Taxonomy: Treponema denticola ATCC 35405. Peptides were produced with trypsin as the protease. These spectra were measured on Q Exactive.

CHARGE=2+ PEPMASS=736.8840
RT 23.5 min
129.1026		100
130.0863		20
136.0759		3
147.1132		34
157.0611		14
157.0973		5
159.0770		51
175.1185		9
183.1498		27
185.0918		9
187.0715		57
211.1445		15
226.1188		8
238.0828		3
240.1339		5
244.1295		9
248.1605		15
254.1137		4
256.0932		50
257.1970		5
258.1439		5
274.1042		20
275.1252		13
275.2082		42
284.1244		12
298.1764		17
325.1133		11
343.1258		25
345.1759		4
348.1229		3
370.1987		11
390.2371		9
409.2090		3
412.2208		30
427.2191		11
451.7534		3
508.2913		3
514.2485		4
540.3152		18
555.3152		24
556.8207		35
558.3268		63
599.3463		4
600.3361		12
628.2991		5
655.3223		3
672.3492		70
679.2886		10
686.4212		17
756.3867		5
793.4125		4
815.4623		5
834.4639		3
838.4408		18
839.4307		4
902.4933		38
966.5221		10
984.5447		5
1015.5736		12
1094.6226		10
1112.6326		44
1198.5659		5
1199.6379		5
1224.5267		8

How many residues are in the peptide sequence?
It has 14 residues.

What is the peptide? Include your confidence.
#1 DASSPLSEKPADKK [99%]

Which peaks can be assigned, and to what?
129.10 [y1-H2O] | 130.09 [y1-NH3] | 147.11 [y1] | 157.10 [int. SP-CO] | 159.08 [a2] | 183.15 [int. PL-CO] | 185.09 [int. SP] | 187.07 [b2] | 211.14 [int. PL] | 240.13 [int. EK-H2O] | 244.13 [int. DK] | 256.09 [b3-H2O] | 257.20 [y2-H2O] | 258.14 [int. EK] | 274.10 [b3] | 275.21 [y2] | 284.12 [int. PAD] | 298.18 [int. SPL] | 343.13 [b4-H2O] | 345.18 [int. SEK] | 390.24 [y3] | 412.22 [int. KPAD] | 427.22 [int. PLSE] | 451.75 [y8++] | 508.29 [y9++] | 540.32 [y5-H2O] | 555.32 [int. PLSEK] | 556.82 [y10++] | 558.33 [y5] | 600.34 [y11++] | 655.32 [b13-NH3++] | 686.42 [y6] | 815.46 [y7] | 902.49 [y8] | 1015.57 [y9] | 1094.62 [y10-H2O] | 1112.63 [y10] | 1198.57 [b12]

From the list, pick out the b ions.
b2, b3 and b12.

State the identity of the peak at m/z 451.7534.
The identity of the m/z 451.7534 peak is y8++: the last 8 residues (SEKPADKK), charge 2+.

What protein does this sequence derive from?
TPR domain protein (TDE_0447, Q73QJ6), residues 751 to 764.

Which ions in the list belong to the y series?
y1, y2, y3, y5, y6, y7, y8, y9, y10 and y11.